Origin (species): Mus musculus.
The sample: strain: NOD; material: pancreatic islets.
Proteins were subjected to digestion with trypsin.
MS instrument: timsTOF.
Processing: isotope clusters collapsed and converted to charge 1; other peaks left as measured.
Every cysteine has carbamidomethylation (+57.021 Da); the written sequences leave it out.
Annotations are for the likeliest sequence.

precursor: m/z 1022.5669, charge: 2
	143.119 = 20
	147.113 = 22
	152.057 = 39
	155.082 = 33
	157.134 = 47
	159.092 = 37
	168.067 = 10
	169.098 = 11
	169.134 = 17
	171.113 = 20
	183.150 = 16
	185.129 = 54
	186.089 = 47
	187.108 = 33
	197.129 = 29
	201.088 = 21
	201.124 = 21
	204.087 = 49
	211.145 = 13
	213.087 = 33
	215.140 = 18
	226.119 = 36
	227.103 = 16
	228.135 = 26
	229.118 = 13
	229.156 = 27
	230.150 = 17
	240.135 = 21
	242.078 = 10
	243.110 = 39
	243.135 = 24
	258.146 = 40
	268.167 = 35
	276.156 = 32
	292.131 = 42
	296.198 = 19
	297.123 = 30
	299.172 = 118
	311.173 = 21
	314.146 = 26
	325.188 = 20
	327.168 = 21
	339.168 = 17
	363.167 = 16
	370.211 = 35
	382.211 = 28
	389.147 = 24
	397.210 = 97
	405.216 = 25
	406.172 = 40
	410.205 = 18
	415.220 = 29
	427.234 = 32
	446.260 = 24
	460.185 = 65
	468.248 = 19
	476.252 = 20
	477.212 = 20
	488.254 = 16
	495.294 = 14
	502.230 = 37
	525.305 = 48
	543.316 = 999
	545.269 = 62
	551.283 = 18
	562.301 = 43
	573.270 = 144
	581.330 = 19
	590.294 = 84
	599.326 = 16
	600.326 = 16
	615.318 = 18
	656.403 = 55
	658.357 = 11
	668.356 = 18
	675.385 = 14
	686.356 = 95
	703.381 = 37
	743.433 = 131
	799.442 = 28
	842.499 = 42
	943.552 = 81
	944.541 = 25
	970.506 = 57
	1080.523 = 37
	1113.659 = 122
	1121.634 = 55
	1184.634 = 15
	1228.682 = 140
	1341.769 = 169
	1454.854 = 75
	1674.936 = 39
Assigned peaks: y5 543.316 | y13 1341.769 | b6-NH3 573.270 | y12 1228.682 | y7 743.433 | y11 1113.659 | b3 299.172 | internal PGLE 397.210 | b7-NH3 686.356 | b6 590.294 | y9 943.552 | y14 1454.854 | b10-H2O 970.506 | y6 656.403 | b2 185.129 | y5-H2O 525.305 | internal NA 186.089 | a2 157.134 | a6 562.301 | y8 842.499 | internal AGY 292.131 | y2-H2O 258.146 | internal NAGY 406.172 | internal NAG 243.110 | y16 1674.936 | b7 703.381 | internal IPG 268.167 | b4 370.211 | internal PG 155.082 | internal VS 187.108 | b5 427.234 | y2 276.156 | internal LT-H2O 197.129 | b8-NH3 799.442 | internal LN 228.135 | internal AGYI 405.216 | y4 446.260 | internal LE 243.135 | y1 147.113 | internal TV 201.124 | internal GL 171.113 | internal GL-CO 143.119 | internal LT 215.140 | b5-NH3 410.205 | internal IP-CO 183.150 | b12-H2O 1184.634 | a7 675.385 | internal LN[+0.9840] 229.118 | internal IP 211.145 | internal VS-H2O 169.098
Putative peptide: ALNAGYILN[+0.9840]GLTVSIPGLEK (very strong)
Mods: deamidation on N9 | Molecular formula: C93H154N22O29 | Calculated monoisotopic mass: 2043.1252 Da | Error: -2.9 ppm | Source protein: Coatomer subunit gamma-1 (Copg1, Q9QZE5) | Residues: 541-560 | Protein's organism: Mus musculus | Neutral mass: 2043.119 Da | Residues whose order the peaks leave open: A1-L2, G10-L11, G17-L18